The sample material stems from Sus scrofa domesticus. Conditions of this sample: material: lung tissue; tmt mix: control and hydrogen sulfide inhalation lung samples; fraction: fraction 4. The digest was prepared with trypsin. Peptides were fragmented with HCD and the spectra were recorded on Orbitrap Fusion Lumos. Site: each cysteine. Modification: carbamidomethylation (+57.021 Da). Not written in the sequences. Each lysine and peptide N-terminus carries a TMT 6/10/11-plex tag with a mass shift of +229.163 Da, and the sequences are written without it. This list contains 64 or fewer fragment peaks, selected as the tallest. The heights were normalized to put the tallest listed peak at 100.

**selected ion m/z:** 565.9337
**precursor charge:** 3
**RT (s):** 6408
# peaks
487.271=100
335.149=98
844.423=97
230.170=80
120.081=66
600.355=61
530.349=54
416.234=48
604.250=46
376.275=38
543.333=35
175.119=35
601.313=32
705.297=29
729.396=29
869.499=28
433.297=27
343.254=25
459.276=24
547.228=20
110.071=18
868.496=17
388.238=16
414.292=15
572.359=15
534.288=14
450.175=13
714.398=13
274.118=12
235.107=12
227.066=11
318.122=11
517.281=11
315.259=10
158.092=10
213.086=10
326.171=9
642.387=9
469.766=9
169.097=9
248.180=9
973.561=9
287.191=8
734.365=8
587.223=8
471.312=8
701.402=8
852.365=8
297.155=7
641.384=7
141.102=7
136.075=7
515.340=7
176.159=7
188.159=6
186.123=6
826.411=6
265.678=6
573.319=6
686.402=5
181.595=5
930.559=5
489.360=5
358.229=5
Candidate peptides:
* GEALEDFTGPDCR: very high
Mods: only the fixed ones
Precursor neutral mass: 1694.779 Da
Residues the ladder does not order: none
Labelled peaks: y(1) = 175.119, y(2) = 335.149, y(3) = 450.175, y(4) = 547.228, y(4)(2+) = 274.118, y(5) = 604.250, y(6) = 705.297, y(7) = 852.365, b(1) = 287.191, b(2) = 416.234, b(3) = 487.271, b(4) = 600.355, b(5) = 729.396, b(6) = 844.423, y(1)-NH3 = 158.092, y(2)-NH3 = 318.122, y(5)-NH3 = 587.223, b(6)-H2O = 826.411, a(2) = 388.238, a(3) = 459.276, a(4) = 572.359, a(5) = 701.402, internal PD = 213.086, immonium F = 120.081, whole tag = 230.170